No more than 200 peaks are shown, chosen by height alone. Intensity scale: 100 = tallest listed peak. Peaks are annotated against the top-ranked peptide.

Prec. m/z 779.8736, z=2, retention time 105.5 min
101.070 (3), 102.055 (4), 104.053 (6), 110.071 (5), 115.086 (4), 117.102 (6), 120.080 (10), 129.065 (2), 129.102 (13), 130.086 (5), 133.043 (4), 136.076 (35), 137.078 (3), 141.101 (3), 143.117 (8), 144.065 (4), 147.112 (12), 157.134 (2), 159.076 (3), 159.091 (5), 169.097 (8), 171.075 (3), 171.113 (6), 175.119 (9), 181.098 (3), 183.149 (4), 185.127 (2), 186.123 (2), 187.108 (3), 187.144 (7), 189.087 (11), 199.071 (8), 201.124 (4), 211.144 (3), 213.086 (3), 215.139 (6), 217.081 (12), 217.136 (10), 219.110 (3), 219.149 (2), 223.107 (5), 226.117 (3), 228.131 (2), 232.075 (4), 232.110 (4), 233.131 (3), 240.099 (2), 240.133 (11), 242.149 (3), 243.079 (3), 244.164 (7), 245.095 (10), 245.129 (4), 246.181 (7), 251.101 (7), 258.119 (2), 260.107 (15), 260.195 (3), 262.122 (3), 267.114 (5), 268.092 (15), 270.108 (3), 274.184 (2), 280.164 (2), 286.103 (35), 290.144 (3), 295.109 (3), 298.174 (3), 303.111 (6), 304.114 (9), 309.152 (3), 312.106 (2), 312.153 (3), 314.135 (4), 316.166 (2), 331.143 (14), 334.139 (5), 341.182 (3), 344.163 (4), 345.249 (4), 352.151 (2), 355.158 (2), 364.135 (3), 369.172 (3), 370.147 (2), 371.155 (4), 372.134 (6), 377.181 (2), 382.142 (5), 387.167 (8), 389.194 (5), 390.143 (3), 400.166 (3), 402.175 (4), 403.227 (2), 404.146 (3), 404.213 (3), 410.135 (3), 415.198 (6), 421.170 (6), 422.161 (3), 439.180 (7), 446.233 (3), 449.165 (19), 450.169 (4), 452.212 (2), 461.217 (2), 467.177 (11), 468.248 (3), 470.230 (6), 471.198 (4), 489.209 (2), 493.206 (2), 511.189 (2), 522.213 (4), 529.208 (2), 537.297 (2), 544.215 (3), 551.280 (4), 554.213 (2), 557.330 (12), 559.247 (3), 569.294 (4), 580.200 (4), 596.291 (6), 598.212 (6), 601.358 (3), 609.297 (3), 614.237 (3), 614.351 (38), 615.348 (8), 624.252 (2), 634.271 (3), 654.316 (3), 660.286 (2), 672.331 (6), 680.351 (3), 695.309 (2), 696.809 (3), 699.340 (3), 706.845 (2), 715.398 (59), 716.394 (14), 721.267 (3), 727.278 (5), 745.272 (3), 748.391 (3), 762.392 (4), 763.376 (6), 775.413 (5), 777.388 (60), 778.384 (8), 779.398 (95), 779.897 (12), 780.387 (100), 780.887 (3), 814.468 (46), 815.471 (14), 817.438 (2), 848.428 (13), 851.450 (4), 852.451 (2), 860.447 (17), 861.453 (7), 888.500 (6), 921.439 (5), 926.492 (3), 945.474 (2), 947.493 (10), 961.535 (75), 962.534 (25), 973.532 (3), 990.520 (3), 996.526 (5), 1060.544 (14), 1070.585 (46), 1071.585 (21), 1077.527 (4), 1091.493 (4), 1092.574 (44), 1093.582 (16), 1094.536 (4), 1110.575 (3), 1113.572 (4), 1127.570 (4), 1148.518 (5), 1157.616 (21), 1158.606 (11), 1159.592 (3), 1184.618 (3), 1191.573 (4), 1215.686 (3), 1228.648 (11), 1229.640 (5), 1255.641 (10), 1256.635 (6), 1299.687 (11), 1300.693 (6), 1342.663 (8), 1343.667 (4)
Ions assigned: 147.11 y1 +K; 246.18 y2 +V; 345.25 y3 +V; 557.33 y5 +PD; 614.35 y6 +G; 715.40 y7 +T; 814.47 y8 +V; 961.54 y9 +F; 1092.57 y10 +M; 1255.64 y11 +Y; 1342.66 y12 +S; 217.08 b2 +DT; 304.11 b3 +S; 467.18 b4 +Y; 598.21 b5 +M; 129.10 y1-H2O; 130.09 y1-NH3; 199.07 b2-H2O; 286.10 b3-H2O; 449.17 b4-H2O; 580.20 b5-H2O; 727.28 b6-H2O; 189.09 a2; 439.18 a4; 159.08 TG internal; 201.12 VT internal; 213.09 PD internal; 223.11 SY-CO internal; 251.10 SY internal; 267.11 YM-CO internal; 270.11 GPD internal; 295.11 YM internal; 312.15 PDV internal; 334.14 TSY-H2O internal; 352.15 TSY internal; 364.14 SYM-H2O internal; 371.16 TGPD internal; 382.14 SYM internal; 529.21 SYMF internal; 104.05 M immonium; 120.08 F immonium; 136.08 Y immonium; 137.08 Y immonium 13C; 450.17 b4-H2O 13C; 815.47 y8 13C; 962.53 y9 13C; 1093.58 y10 13C; 1256.64 y11 13C; 1343.67 y12 13C
First choice: DTSYMFVTGPDVVK
How sure: 99%
Modifications: none | Calculated mass: 1557.7385 Da | Share of listed intensity explained: 39% | Bonds covered: 11 of 13 | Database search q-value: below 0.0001 | Measured neutral mass: 1557.733 Da | Order taken from the database: D1-T2, P10-D11
Apparently also in the isolation window: EKWDLPTDYPM[+15.9949]VAPAYAEAR/3 at m/z 780.37, with 175.12 y1; 446.23 y4; 559.25 b4; 609.30 y5; 672.33 b5; 777.39 y7; 848.43 y8; 947.49 y9; 1094.54 y10; 1148.52 b9

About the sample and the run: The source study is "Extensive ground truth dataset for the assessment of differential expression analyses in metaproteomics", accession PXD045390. Proteins were subjected to digestion with trypsin. Instrument used: Orbitrap Exploris 480. Fragmentation used: HCD.